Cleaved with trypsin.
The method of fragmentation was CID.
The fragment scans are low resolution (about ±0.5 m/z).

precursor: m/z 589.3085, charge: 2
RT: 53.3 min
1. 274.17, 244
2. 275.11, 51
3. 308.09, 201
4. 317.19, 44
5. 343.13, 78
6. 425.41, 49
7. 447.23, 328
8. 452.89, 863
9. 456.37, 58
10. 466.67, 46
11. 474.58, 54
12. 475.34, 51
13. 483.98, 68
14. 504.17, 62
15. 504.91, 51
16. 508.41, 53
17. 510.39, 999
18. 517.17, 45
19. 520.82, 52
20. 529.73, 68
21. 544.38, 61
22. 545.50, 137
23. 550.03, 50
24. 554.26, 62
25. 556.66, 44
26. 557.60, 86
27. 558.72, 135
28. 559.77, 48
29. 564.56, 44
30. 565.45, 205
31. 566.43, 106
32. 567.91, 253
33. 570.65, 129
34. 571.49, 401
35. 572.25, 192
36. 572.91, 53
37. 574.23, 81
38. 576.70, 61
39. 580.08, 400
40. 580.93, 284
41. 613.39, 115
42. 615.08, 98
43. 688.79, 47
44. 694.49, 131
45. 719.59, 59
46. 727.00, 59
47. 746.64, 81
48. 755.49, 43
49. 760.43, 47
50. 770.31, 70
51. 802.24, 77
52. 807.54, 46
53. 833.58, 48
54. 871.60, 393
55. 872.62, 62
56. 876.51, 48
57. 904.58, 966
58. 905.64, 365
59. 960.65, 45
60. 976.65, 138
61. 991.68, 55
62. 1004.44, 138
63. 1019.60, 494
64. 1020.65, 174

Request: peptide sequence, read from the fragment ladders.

From precursor m/z 589.3085 and charge 2+, the neutral mass comes to 1176.602 Da.

Stepping through the y ions from the C-terminus, beginning from water plus a proton (19.018):
y(n) 317.19: +298.17 = an unresolved gap
y(n) 565.45: +248.26 = perhaps F + T, or M(+15.99) + T (order unknown)
y(n) 694.49: +129.04 = E
y(n) 807.54: +113.05 = L/I
y(n) 904.58: +97.04 = P
y(n) 1019.60: +115.02 = D
From: last y ion; to: whole peptide (MH+); difference: 158.01 = perhaps A + S, or G + T (order unknown)

b ions, from the N-terminus, starting at a proton (1.007):
b(n) 274.17: +273.16 = perhaps S + W (order unknown)
b(n) 613.39: +339.22 = an unresolved gap
b(n) 760.43: +147.04 = F
b(n) 960.65: +200.22 = perhaps A + E, or C + P, or L/I + S, or T + V (order unknown)
MH+ - H2O - last b ion: 198.95 = perhaps A + K/Q (order unknown)

Joining the ladders at b 760.43 and y 317.19: 101.00 = T
Joining the ladders at b 960.65 and y 317.19: 99.22 = V

Partial sequence: <gap 158.01>DPLEFTV<gap 198.95>. L = Leu or Ile.

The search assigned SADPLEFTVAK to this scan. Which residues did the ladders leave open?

Gap 158.01 -> SA (158.069)
Gap 198.95 -> AK (199.132)
Calculated mass 1176.603 Da; observed 1176.602 Da.

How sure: confident
Fragment annotation: 317.19 is y3, 565.45 is y5, 694.49 is y6, 807.54 is y7, 904.58 is y8, 452.89 is y8++, 1019.60 is y9, 510.39 is y9++, 274.17 is b3, 613.39 is b6, 760.43 is b7, 960.65 is b9, 580.08 is precursor-H2O++, 905.64 is y8 isotope, 1020.65 is y9 isotope